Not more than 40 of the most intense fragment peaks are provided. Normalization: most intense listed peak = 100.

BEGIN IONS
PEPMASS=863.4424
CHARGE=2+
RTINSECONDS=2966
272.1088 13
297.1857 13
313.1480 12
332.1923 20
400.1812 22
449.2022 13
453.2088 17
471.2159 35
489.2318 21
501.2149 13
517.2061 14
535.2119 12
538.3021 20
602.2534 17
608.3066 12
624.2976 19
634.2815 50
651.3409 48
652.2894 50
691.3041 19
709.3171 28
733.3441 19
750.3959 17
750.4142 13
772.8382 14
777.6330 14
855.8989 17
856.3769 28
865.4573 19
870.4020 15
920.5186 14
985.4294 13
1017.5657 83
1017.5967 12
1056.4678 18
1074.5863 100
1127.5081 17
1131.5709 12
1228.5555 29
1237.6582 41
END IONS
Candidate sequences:
- SGSVSAYGPGLVYGVANK: 0.90
Theoretical neutral mass: 1724.8733 Da
Error: -1.8 ppm
Bond coverage: 7 of 17
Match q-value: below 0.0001
Organism: Homo sapiens
Stretches of unproven order: S1-A6, G10-L11, Y13-V15, A16-K18
Peak annotations: 313.1480 -> b4-H2O | 332.1923 -> y3 | 400.1812 -> b5-H2O | 471.2159 -> b6-H2O | 489.2318 -> b6 | 624.2976 -> a7 | 634.2815 -> b7-H2O | 651.3409 -> y6 | 652.2894 -> b7 | 691.3041 -> b8-H2O | 709.3171 -> b8 | 750.4142 -> y7 | 920.5186 -> y9 | 1017.5657 -> y10 | 1074.5863 -> y11 | 1237.6582 -> y12

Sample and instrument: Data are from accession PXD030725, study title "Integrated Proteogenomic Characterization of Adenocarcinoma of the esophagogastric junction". Species sampled: Homo sapiens. Sample details: material: esophagogastric junction tissue. Proteins were digested with trypsin. Spectra were acquired on autoflex.